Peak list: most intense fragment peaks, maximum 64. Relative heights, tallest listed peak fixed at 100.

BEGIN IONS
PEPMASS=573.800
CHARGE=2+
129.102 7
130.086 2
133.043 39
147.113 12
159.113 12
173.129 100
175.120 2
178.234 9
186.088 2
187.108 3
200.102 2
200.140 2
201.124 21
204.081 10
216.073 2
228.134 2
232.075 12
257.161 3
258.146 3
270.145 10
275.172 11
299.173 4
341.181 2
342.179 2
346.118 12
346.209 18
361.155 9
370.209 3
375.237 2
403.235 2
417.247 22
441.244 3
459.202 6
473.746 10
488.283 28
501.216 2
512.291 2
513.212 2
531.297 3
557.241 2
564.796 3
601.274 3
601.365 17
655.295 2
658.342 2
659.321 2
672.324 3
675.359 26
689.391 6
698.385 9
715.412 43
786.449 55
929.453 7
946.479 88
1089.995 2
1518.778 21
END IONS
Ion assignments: 147.113 y1+ | 275.172 y2+ | 346.209 y3+ | 417.247 y4+ | 488.283 y5+ | 601.365 y6+ | 715.412 y7+ | 786.449 y8+ | 946.479 y9+ | 473.746 y9++ | 201.124 b2+ | 361.155 b3+ | 659.321 b6+ | 129.102 y1-H2O+ | 130.086 y1-NH3+ | 257.161 y2-H2O+ | 258.146 y2-NH3+ | 698.385 y7-NH3+ | 929.453 y9-NH3+ | 173.129 a2+ | 564.796 prec-H2O++ | 186.088 int(AN) | 200.102 int(AQ) | 200.140 int(NL-CO) | 204.081 int(C(cam)A-CO) | 228.134 int(NL) | 232.075 int(C(cam)A) | 299.173 int(ANL) | 342.179 int(AAAQ) | 346.118 int(C(cam)AN) | 370.209 int(ANLA) | 459.202 int(LC(cam)AN) | 133.043 immonium C(cam)
Best candidate: SLC(cam)ANLAAAQK (confidence 0.99)
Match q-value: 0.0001
Organism: Trichoplusia ni
Observed mass: 1145.585 Da

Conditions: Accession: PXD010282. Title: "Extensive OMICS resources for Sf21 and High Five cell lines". Species in the dataset: Spodoptera frugiperda and Trichoplusia ni. Sample details: strain: High Five; material: cells; extract: tryptic peptides, high pH reversed-phase prefractionated; method: MaxQuant Andromeda peak list, HCD FTMS. Protease for the digest: trypsin. Peaks come from MaxQuant's processed lists, in which most multiply charged fragments are given as 1+.